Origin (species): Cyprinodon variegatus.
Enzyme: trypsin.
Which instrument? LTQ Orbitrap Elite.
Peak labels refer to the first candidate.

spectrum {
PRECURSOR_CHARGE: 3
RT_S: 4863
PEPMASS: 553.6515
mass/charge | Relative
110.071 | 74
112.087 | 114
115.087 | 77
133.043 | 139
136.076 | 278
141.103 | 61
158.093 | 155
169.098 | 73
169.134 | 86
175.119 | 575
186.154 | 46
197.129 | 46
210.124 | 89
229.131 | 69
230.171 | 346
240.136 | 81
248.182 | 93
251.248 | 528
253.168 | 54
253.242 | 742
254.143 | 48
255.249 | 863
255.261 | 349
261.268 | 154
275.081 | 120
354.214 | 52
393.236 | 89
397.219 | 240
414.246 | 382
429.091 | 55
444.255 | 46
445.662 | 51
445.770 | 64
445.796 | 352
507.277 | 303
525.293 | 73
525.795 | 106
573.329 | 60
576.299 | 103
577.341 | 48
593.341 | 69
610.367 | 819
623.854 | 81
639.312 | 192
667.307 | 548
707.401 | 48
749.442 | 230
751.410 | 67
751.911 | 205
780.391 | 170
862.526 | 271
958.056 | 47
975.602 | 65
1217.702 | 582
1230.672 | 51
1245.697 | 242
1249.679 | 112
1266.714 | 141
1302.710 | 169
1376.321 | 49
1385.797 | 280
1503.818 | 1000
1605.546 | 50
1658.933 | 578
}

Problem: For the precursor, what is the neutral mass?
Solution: 1657.933 Da, from (m/z − 1.00728) × 3.

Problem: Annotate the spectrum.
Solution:
112.087: imm R-NH3
133.043: imm C(cam)
136.076: imm Y
158.093: y1-NH3
175.119: y1
229.131: y2-NH3
230.171: cleaved tag
240.136: internal-PAA
393.236: b1
397.219: y4-NH3
414.246: y4
507.277: b2
525.293: b6++
593.341: y6-NH3
610.367: y6
639.312: a3
667.307: b3
707.401: b10++
749.442: y7-NH3
780.391: b4
862.526: y8-NH3
975.602: y9-NH3
1217.702: a8
1245.697: b8
1249.679: y11-NH3
1266.714: y11
1658.933: precursor

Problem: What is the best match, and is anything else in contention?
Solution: [+229.1629]-YNC[+57.0215]IIRPVPAAR (prob. 99%)